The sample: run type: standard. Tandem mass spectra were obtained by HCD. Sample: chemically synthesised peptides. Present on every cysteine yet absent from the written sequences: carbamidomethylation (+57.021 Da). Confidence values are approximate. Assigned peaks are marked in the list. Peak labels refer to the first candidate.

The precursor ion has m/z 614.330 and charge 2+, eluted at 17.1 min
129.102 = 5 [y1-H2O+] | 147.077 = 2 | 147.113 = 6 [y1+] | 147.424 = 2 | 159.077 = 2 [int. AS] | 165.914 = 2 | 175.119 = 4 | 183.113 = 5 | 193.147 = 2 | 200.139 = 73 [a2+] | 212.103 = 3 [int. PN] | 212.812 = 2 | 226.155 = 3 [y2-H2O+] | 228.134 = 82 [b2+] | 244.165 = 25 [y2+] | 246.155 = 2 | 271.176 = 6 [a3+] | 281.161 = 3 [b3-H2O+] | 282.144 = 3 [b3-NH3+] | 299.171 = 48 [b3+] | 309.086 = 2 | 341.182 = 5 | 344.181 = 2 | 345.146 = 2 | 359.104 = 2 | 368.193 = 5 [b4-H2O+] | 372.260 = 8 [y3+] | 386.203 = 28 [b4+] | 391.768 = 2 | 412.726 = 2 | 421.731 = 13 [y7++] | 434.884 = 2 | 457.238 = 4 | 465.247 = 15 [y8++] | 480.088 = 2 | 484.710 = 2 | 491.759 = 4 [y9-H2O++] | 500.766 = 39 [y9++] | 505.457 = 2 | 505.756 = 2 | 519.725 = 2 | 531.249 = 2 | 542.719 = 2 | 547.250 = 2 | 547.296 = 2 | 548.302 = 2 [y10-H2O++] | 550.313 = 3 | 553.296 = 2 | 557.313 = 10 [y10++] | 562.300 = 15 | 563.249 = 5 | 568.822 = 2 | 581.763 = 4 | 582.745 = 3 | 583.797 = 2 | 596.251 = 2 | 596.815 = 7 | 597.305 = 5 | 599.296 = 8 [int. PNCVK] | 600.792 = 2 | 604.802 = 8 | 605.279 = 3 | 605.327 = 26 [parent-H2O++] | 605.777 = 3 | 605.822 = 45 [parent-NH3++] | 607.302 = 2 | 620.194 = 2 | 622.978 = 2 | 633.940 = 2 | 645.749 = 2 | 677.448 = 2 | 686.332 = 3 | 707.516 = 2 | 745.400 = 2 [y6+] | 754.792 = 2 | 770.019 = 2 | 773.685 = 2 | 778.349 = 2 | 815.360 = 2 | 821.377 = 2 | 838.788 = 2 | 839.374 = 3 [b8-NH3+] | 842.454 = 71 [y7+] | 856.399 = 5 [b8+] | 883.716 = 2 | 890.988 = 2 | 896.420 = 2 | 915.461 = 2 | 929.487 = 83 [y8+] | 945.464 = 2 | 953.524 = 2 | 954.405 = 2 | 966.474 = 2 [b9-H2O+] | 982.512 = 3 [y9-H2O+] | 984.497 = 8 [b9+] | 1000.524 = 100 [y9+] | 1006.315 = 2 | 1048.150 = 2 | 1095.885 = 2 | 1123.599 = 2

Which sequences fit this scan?
NLASPNCVKPK
How sure: confident